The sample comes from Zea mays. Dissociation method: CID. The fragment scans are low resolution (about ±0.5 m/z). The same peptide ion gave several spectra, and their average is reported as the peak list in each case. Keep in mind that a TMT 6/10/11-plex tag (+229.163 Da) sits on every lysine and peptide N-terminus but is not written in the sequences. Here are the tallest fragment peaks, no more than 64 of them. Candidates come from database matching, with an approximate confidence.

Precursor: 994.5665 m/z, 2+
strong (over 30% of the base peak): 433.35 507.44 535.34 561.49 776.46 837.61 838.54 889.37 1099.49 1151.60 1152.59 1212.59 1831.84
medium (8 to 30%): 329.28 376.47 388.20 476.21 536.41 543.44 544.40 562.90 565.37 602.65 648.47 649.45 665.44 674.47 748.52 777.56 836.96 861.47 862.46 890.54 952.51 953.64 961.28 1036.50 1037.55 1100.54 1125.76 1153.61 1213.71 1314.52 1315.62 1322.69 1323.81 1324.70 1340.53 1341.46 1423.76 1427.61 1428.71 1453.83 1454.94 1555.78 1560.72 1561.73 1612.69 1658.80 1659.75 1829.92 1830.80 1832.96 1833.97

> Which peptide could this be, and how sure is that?
1. TGFLQLFDYIQGK, probability 0.99

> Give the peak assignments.
376.47 y1; 433.35 y2; 561.49 y3; 674.47 y4; 837.61 y5; 952.51 y6; 1099.49 y7; 1212.59 y8; 1340.53 y9; 1453.83 y10; 388.20 b2; 535.34 b3; 648.47 b4; 776.46 b5; 889.37 b6; 1036.50 b7; 1151.60 b8; 1314.52 b9; 1427.61 b10; 1555.78 b11; 1612.69 b12; 543.44 y3-H2O; 544.40 y3-NH3; 1322.69 y9-H2O; 507.44 a3; 748.52 a5; 861.47 a6; 536.41 b3 iso1; 649.45 b4 iso1; 777.56 b5 iso1; 838.54 y5 iso1; 890.54 b6 iso1; 953.64 y6 iso1; 1037.55 b7 iso1; 1100.54 y7 iso1; 1152.59 b8 iso1; 1213.71 y8 iso1; 1315.62 b9 iso1; 1341.46 y9 iso1; 1454.94 y10 iso1